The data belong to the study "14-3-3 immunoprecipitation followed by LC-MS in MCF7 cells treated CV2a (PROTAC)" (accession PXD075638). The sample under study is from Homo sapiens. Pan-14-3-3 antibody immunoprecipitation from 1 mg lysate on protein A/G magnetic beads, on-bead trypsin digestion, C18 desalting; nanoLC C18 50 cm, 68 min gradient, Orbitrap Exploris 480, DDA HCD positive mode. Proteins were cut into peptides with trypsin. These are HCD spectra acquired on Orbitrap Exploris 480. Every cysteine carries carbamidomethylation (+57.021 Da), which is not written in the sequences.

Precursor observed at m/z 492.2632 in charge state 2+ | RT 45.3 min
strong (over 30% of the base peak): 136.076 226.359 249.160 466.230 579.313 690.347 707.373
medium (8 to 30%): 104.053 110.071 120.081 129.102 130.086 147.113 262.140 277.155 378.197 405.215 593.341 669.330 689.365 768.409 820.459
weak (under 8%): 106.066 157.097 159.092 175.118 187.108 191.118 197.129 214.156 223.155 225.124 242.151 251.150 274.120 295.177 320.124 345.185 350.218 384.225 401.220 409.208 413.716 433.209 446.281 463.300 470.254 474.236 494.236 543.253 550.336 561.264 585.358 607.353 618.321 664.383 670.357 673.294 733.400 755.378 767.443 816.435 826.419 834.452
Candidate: YIQIGFDK, probability 0.99
Formula: C47H70N10O13; Calculated monoisotopic mass: 982.5124 Da; Precursor error: -0.5 ppm; Matched intensity: 67%; Organism: Homo sapiens
Annotated peaks: a_2 249.16 | immonium Y 136.08 | y_6-NH3 690.35 | y_6 707.37 | y_4 466.23 | y_5 579.31 | y_1-H2O 129.10 | immonium F 120.08 | y_1 147.11 | y_6-H2O 689.37 | y_7 820.46 | y_2 262.14 | b_2 277.16 | y_1-NH3 130.09 | b_3 405.22 | internal IQ 242.15 | y_6-H2O 2+ 345.19 | y_3 409.21 | internal IQ-CO 214.16 | internal GFD 320.12 | internal IGFD 433.21